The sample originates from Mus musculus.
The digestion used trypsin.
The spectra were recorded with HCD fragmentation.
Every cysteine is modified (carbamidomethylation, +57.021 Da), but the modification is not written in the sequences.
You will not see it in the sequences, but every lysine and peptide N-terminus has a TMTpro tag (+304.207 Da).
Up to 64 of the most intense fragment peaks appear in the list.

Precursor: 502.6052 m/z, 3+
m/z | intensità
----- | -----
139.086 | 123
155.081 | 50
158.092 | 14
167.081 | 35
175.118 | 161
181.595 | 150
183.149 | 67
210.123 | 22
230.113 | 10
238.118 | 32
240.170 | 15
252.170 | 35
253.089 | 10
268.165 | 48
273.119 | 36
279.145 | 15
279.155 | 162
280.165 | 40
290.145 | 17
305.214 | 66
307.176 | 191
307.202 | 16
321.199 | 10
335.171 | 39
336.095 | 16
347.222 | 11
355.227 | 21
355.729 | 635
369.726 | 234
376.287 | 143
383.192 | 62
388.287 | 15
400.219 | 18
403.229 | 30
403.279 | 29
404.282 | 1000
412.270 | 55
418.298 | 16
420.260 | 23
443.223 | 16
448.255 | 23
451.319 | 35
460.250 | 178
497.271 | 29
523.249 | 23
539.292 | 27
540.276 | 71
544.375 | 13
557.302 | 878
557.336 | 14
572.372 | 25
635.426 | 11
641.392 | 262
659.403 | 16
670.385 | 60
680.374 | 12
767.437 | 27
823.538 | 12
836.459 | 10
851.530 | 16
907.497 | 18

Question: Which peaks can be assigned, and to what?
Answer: y1 +R = 175.118, y2 +D = 290.145, y3 +L = 403.229, y4 +G = 460.250, y5 +P = 557.302, y5^2 = 279.155, y6 +L = 670.385, y7 +P = 767.437, b1 +V = 404.282, b3 +PA = 572.372, y1-NH3 = 158.092, y2-NH3 = 273.119, y4-NH3 = 443.223, y5-H2O = 539.292, y5-NH3 = 540.276, y8-H3PO4 = 836.459, y9-H3PO4 = 907.497, b4-H3PO4 = 641.392, b6-H3PO4 = 851.530, a1 = 376.287, a3 = 544.375, int PG = 155.081, int LPG = 268.165, int PAS[Phospho] = 336.095, int PGLD = 383.192, cleaved tag = 305.214

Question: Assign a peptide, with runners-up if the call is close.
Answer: VPAS[Phospho]PLPGLDR [confident]

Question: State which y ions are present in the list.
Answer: y1, y2, y3, y4, y5, y6 and y7.